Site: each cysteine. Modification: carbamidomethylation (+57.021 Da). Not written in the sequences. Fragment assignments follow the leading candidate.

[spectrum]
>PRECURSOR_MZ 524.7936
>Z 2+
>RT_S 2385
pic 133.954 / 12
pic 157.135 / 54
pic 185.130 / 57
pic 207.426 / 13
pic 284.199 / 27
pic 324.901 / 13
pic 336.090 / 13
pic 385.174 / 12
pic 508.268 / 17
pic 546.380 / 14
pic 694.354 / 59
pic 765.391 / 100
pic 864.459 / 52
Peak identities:
| m/z | ion |
|---|---|
| 508.268 | y3 |
| 694.354 | y4 |
| 765.391 | y5 |
| 864.459 | y6 |
| 185.130 | b2 |
| 284.199 | b3 |
| 157.135 | a2 |
First choice: ALVAWFWR
Estimated confidence: secure
Could also be: nothing close
Explained intensity: 83%
Cleavages seen: 4 of 7
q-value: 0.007
Order not shown by the fragments: A1-L2, F6-R8

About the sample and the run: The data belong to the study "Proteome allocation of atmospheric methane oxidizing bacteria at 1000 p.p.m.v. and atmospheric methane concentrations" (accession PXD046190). The study's record names Methylocystis rosea SV97 and Methylocapsa palsarum. The protease here was trypsin. Data were collected with HCD fragmentation on Orbitrap Exploris 480.